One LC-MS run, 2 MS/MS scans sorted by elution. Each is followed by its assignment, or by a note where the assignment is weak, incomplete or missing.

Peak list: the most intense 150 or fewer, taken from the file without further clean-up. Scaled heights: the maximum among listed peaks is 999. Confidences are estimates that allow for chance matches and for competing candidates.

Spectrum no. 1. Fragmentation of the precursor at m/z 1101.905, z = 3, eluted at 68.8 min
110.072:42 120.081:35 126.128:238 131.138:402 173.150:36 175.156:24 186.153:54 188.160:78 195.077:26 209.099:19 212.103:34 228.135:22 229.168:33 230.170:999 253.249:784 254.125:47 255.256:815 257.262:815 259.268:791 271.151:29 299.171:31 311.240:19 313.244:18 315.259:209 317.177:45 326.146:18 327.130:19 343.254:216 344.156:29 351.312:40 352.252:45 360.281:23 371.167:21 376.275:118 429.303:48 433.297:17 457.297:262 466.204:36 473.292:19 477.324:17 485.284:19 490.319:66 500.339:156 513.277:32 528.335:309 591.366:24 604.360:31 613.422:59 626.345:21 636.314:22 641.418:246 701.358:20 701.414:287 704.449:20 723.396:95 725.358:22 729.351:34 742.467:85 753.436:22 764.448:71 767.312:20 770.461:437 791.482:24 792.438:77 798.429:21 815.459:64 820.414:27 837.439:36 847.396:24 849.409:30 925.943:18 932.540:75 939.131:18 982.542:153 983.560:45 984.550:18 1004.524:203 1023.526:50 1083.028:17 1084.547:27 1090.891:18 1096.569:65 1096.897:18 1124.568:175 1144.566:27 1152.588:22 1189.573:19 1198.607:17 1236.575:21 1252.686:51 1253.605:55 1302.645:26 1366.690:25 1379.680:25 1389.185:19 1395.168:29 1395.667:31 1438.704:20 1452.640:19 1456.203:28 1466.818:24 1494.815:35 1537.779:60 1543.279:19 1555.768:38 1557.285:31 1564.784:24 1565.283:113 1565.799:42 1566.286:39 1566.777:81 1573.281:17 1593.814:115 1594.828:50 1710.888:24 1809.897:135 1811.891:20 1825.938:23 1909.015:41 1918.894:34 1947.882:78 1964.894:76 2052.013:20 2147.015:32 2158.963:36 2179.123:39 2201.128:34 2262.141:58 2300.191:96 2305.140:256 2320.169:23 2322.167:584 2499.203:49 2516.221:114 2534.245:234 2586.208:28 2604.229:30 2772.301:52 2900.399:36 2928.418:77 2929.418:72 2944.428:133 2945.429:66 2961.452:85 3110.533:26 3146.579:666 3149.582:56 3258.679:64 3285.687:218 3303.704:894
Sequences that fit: not identified

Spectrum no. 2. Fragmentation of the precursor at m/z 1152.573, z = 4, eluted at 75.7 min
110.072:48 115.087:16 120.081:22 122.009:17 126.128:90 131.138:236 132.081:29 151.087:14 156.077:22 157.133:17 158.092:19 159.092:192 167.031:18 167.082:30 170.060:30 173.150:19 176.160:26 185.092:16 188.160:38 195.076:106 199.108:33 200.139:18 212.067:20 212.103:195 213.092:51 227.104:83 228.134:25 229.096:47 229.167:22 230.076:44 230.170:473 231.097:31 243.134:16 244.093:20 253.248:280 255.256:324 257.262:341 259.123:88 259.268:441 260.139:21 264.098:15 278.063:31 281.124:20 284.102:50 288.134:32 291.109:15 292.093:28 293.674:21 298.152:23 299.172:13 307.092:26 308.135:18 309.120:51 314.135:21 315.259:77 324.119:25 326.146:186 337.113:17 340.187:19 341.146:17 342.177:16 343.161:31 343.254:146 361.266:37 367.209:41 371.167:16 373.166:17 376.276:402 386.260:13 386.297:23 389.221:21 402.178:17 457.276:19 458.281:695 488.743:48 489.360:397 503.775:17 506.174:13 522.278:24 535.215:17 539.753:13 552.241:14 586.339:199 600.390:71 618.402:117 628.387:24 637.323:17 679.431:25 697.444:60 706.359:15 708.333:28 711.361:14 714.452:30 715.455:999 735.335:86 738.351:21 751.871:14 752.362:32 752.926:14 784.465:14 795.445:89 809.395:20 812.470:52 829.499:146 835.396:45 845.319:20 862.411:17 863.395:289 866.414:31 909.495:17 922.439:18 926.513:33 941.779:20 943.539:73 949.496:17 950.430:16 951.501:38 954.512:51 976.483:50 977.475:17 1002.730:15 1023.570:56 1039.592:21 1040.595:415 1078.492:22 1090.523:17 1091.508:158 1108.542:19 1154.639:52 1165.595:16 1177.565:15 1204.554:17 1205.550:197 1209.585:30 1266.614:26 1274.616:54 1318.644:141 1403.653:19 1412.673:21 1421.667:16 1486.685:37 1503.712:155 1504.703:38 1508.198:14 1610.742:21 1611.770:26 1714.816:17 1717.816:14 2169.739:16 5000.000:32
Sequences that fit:
  [+229.1629]-LN[+0.9840]QC[+45.9877]QLDNINALEPDHRVESEAGLTETWNPNNPELK[+229.1629] 0.90
Fragment matches: 376.28 -> y1+; 489.36 -> y2+; 618.40 -> y3+; 715.46 -> y4+; 829.50 -> y5+; 943.54 -> y6+; 1040.60 -> y7+; 1154.64 -> y8+; 343.25 -> b1+; 458.28 -> b2+; 586.34 -> b3+; 735.34 -> b4+; 863.40 -> b5+; 976.48 -> b6+; 1091.51 -> b7+; 1205.55 -> b8+; 1318.64 -> b9+; 1503.71 -> b11+; 941.78 -> b23+++; 600.39 -> y3-H2O+; 697.44 -> y4-H2O+; 812.47 -> y5-NH3+; 926.51 -> y6-NH3+; 1023.57 -> y7-NH3+; 1486.69 -> b11-NH3+; 1274.62 -> b20-H2O++; 1403.65 -> b23-NH3++; 315.26 -> a1+; 835.40 -> a5+; 199.11 -> int(EP-CO); 200.14 -> int(NI-CO); 212.10 -> int(NP); 227.10 -> int(EP); 228.13 -> int(NI); 230.08 -> int(DN); 231.10 -> int(TE); 243.13 -> int(LE); 244.09 -> int(N[+0.9840]Q); 260.14 -> int(TW-CO); 278.06 -> int(QC[+45.9877]); 288.13 -> int(TW); 299.17 -> int(INA); 326.15 -> int(NPN); 340.19 -> int(LEP); 341.15 -> int(NPE); 342.18 -> int(NIN); 343.16 -> int(LDN); 402.18 -> int(TWN); 506.17 -> int(C[+45.9877]QLD); 522.28 -> int(HRVE); 552.24 -> int(PNNPE); 110.07 -> imm. H; 159.09 -> imm. W; 230.17 -> tag ion; 126.13 -> reporter ion; 131.14 -> reporter ion; 1504.70 -> b11+ isotope

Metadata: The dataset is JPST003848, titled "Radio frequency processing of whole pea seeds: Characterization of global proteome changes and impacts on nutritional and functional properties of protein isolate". The sample comes from Lathyrus oleraceus subsp. oleraceus. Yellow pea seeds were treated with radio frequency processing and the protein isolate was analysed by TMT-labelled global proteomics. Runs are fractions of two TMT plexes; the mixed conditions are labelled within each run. Conditions of this sample: material: seed protein isolate. Proteins were digested with trypsin. Acquired on Q Exactive.